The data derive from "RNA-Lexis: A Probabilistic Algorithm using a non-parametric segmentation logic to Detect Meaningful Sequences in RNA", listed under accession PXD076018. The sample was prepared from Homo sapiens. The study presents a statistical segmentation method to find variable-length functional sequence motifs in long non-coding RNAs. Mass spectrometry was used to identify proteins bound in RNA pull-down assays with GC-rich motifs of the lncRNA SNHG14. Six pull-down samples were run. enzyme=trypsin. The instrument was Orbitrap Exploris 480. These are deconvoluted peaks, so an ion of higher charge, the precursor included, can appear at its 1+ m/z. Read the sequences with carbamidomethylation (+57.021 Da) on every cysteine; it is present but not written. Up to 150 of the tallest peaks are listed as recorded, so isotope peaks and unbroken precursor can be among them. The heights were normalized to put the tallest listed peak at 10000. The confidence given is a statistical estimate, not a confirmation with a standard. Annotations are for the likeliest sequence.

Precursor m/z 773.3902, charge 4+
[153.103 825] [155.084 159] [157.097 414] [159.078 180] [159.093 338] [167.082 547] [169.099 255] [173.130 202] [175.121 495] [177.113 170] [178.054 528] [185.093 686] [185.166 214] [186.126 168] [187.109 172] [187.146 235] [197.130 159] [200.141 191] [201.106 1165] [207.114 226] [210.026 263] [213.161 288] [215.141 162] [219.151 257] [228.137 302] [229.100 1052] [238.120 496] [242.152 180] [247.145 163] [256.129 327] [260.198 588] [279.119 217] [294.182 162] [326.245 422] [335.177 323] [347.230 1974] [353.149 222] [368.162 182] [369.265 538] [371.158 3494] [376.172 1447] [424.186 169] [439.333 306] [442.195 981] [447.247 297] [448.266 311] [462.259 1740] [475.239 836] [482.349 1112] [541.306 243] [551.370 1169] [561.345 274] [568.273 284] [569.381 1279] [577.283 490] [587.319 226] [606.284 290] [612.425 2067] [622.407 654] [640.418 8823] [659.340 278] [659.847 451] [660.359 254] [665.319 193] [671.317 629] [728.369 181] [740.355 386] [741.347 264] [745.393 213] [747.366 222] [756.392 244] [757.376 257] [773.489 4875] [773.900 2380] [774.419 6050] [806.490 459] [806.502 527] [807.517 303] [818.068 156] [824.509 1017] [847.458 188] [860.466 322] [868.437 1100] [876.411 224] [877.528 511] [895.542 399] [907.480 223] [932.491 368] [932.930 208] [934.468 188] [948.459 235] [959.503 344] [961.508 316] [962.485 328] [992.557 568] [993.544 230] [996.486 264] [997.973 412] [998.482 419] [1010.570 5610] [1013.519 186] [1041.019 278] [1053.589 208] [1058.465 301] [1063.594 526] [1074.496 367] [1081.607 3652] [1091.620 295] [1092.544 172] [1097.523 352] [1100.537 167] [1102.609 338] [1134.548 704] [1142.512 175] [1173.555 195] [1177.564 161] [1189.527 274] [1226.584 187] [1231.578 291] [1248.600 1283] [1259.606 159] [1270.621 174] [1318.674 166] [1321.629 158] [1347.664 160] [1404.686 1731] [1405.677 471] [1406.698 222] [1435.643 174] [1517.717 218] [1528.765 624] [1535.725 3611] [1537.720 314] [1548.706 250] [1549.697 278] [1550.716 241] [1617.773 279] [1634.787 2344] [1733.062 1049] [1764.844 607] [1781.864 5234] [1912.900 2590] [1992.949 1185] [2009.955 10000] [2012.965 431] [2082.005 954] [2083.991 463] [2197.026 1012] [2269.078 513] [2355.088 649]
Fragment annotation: y(2)+ +LK = 260.198, y(3)+ +S = 347.230, y(4)+ +N(+0.98) = 462.259, y(5)+ +D = 577.283, y(6)+ +Y = 740.355, y(7)+ +K = 868.437, y(9)+ +HE = 1134.548, y(10)+ +N = 1248.600, y(11)+ +V = 1347.664, y(12)+ +G = 1404.686, y(13)+ +M = 1535.725, y(14)+ +V = 1634.787, y(15)+ +F = 1781.864, y(16)+ +M = 1912.900, y(17)+ +P = 2009.955, y(21)++ = 1177.564, b(3)+ +RVI = 369.265, b(4)+ +I = 482.349, b(5)+ +S = 569.381, b(6)+ +A = 640.418, b(8)+ +PS = 824.509, b(9)+ +A = 895.542, b(10)+ +D = 1010.570, b(11)+ +A = 1081.607, b(11)++ = 541.306, y(10)-NH3+ = 1231.578, y(13)-H2O+ = 1517.717, y(14)-NH3+ = 1617.773, y(15)-NH3+ = 1764.844, y(17)-NH3+ = 1992.949, y(17)-H2O++ = 996.486, b(5)-H2O+ = 551.370, b(6)-H2O+ = 622.407, b(8)-H2O+ = 806.490, b(9)-H2O+ = 877.528, b(10)-H2O+ = 992.557, b(10)-NH3+ = 993.544, b(11)-H2O+ = 1063.594, a(6)+ = 612.425, int. GV = 157.097, int. SA = 159.078, int. PS-H2O = 167.082, int. AP = 169.099, int. PS = 185.093, int. VI-CO = 185.166, int. PM-CO = 201.106, int. VI = 213.161, int. FV-CO = 219.151, int. PM = 229.100, int. SAP-H2O = 238.120, int. FV = 247.145, int. SAP = 256.129, int. MF = 279.119, int. VII = 326.245, int. PSAD = 371.158, int. PMF = 376.172, int. PSADA = 442.195, int. PMFV = 475.239, int. PMFVM = 606.284, y(12)+ 13C = 1405.677
Rank 1: RVIISAPSADAPMFVMGVNHEKYDN(+0.98)SLK (99%)
Precursor mass error: +0.1 ppm
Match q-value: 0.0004
Source protein: Glyceraldehyde-3-phosphate dehydrogenase (GAPDH, P04406)
Protein's organism: Homo sapiens
Observed mass: 3089.532 Da